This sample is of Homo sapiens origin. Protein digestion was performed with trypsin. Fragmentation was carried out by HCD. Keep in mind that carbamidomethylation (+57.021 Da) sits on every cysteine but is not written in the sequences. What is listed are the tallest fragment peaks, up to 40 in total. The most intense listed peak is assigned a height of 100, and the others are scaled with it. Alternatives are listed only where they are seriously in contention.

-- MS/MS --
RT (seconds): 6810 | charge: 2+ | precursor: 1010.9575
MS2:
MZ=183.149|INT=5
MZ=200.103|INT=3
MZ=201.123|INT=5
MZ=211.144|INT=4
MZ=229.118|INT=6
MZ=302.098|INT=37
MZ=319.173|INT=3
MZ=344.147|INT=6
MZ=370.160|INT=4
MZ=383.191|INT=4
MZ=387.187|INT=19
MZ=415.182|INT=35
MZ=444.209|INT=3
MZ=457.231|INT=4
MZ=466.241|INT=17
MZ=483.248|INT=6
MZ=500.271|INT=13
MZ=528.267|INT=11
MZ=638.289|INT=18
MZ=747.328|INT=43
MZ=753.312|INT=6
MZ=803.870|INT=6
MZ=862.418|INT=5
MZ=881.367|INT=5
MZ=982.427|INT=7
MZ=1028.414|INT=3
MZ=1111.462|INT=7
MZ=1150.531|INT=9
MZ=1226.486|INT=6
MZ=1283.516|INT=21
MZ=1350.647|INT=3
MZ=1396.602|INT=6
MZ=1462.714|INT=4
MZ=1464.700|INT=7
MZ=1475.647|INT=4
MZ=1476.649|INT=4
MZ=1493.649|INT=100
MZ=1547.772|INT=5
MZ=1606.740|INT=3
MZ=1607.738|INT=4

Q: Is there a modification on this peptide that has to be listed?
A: Yes. Mods: deamidation on Q10.

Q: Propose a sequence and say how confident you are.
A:
- ADDLLPLGDQ[Deamidated]TQDGDFGSR (high, 99%)

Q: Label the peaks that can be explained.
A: internal LP-CO 183.149, internal DL-CO 201.123, internal LP 211.144, internal DL 229.118, b3 302.098, y3 319.173, internal DDL 344.147, internal PLGD 383.191, a4 387.187, b4 415.182, internal DDLL 457.231, y4 466.241, a5 500.271, b5 528.267, y6 638.289, y14²⁺ 747.328, y7 753.312, y15²⁺ 803.870, y8 881.367, y9 982.427, y10 1111.462, y11 1226.486, y12 1283.516, y13 1396.602, y14-H2O 1475.647, y14-H2O 13C 1476.649, y14 1493.649, y15 1606.740, y15 13C 1607.738

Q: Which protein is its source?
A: U4/U6.U5 tri-snRNP-associated protein 1 (SART1, O43290), residues 420 to 438.

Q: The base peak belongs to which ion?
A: The peak at m/z 1493.649 comes from y14, that is, the last 14 residues (PLGDQTQDGDFGSR), charge 1+.

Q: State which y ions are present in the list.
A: y3, y4, y6, y7, y8, y9, y10, y11, y12, y13, y14 and y15.

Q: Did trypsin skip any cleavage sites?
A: Zero missed sites.